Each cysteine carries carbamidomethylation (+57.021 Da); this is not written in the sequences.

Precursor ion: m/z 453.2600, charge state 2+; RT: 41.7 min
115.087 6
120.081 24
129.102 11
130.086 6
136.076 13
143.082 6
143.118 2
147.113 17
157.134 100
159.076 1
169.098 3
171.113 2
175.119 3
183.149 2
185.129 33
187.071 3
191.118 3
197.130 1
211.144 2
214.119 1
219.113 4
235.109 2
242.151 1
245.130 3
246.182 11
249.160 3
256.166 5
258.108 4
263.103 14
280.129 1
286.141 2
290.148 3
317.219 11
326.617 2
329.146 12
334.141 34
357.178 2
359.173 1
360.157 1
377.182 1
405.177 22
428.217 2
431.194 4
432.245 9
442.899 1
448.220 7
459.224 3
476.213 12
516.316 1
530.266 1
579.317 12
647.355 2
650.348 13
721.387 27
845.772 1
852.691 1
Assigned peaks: 115.087 = internal AA-28 | 120.081 = immonium F | 129.102 = y1-18 | 130.086 = y1-17 | 143.082 = internal AA | 143.118 = internal AV-28 | 147.113 = y1 | 157.134 = a2 | 159.076 = internal DA-28 | 171.113 = internal AV | 185.129 = b2 | 187.071 = internal DA | 191.118 = internal AF-28 | 219.113 = internal AF | 235.109 = internal FD-28 | 246.182 = y2 | 256.166 = b3 | 263.103 = internal FD | 286.141 = internal DAV | 290.148 = internal AAF | 317.219 = y3 | 334.141 = internal AFD | 405.177 = internal AAFD | 432.245 = y4 | 579.317 = y5 | 650.348 = y6 | 721.387 = y7
Suggested sequence: ALAAFDAVK (almost certain, 99%)
Calculated monoisotopic mass: 904.5018 Da
Mass error: +4.0 ppm
Matched intensity: 80%
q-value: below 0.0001
Neutral mass: 904.505 Da
Order not fixed by the main ion series: A1-L2

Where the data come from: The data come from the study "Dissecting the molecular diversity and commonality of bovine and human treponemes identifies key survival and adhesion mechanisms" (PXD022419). Sample details: material: cell pellet. Proteins were digested with trypsin. Run on Q Exactive.